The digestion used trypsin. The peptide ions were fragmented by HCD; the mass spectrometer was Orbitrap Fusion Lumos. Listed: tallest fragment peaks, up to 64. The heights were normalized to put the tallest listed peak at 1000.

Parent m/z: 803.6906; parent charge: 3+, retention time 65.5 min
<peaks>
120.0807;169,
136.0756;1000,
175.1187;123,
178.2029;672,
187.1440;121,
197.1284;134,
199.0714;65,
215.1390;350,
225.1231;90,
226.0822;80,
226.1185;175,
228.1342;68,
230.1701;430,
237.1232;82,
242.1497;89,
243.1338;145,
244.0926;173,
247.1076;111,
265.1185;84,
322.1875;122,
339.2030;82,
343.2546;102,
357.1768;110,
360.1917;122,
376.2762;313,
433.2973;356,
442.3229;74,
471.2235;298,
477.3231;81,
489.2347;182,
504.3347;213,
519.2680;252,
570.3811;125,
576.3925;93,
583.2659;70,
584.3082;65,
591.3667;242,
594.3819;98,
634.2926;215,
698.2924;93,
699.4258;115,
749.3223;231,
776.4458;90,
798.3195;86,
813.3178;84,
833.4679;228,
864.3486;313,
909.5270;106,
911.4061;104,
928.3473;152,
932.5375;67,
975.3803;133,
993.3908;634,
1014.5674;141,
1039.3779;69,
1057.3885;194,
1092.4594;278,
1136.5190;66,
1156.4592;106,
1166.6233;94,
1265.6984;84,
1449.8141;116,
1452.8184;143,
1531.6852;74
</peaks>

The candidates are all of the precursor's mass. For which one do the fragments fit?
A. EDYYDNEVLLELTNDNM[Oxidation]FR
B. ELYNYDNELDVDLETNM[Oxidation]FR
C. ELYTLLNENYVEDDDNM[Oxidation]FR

Candidate C. Series b and y, matched ions: 4 for A, 5 for B and 9 for C.

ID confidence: secure
Interpreted peaks:
120.0807 imm. F
136.0756 imm. Y
175.1187 y1
215.1390 a2
225.1231 b2-H2O
243.1338 b2
322.1875 y2
357.1768 internal LNE
489.2347 b4-H2O
519.2680 y4-CH4SO
583.2659 y4
634.2926 y5-CH4SO
698.2924 y5
749.3223 y6-CH4SO
813.3178 y6
864.3486 y7-CH4SO
928.3473 y7
993.3908 y8-CH4SO
1039.3779 y8-H2O
1057.3885 y8
1092.4594 y9-CH4SO
1156.4592 y9